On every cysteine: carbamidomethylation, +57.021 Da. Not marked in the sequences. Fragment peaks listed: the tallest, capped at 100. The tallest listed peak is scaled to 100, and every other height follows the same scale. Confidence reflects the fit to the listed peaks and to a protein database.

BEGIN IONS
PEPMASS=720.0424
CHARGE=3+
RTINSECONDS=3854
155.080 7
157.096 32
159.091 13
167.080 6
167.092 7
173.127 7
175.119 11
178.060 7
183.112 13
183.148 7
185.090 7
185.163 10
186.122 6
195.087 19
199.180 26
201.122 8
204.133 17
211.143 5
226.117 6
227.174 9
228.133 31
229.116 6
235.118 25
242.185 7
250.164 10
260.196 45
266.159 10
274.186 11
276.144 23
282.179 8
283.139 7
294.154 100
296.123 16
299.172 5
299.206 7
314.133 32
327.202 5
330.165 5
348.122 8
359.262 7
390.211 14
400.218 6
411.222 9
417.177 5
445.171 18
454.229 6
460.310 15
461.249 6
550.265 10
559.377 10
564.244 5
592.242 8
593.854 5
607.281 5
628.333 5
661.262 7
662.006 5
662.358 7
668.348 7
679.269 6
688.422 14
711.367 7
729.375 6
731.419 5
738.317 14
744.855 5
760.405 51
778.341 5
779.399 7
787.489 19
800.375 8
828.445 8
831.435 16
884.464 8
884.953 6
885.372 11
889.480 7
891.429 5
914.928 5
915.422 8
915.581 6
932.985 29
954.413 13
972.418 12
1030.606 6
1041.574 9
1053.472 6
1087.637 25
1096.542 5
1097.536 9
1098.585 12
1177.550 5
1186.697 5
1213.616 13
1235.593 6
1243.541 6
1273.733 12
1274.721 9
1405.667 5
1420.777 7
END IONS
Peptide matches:
- VGHPSEMFSVGDKVEVTVLK (99%)
PTMs: none
Precursor error: -4.0 ppm
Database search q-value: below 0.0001
Species: Nitrospira moscoviensis
Precursor neutral mass: 2157.105 Da
Annotated peaks: 157.096 -> b_2; 242.185 -> y_2-H2O; 260.196 -> y_2; 266.159 -> a_3; 276.144 -> b_3-H2O; 294.154 -> b_3; 296.123 -> internal PSE-H2O; 314.133 -> internal PSE; 330.165 -> internal EVT; 348.122 -> internal SEM; 359.262 -> y_3; 400.218 -> internal VGDK; 445.171 -> internal PSEM; 460.310 -> y_4; 559.377 -> y_5; 592.242 -> internal PSEMF; 593.854 -> y_11++; 607.281 -> b_6; 679.269 -> internal PSEMFS; 688.422 -> y_6; 738.317 -> b_7; 787.489 -> y_7; 800.375 -> b_15++; 884.464 -> y_16++; 891.429 -> b_17-H2O++; 915.581 -> y_8; 932.985 -> y_17++; 954.413 -> b_9-H2O; 972.418 -> b_9; 1030.606 -> y_9; 1053.472 -> b_10-H2O; 1087.637 -> y_10; 1186.697 -> y_11; 1243.541 -> b_12; 1273.733 -> y_12
Another precursor seems to contribute: VGAVAEAEGHHPDFYLAWGK [z=3] - 204.133 -> y_2; 228.133 -> b_3; 327.202 -> b_4; 390.211 -> y_3; 461.249 -> y_4; 1096.542 -> y_9

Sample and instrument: Organism(s): Nitrospira moscoviensis. Recorded for this sample: run type: fraction series; strain: M-1; genome: NZ_CP011801.1; material: cells; medium: NOB mineral salts medium with nitrite; setting: membrane bioreactor, steady state; extract: soluble protein fraction, high pH reversed-phase fractionated; fraction: high pH fraction 6. Proteins were proteolysed with trypsin. Analysis was carried out on Q Exactive.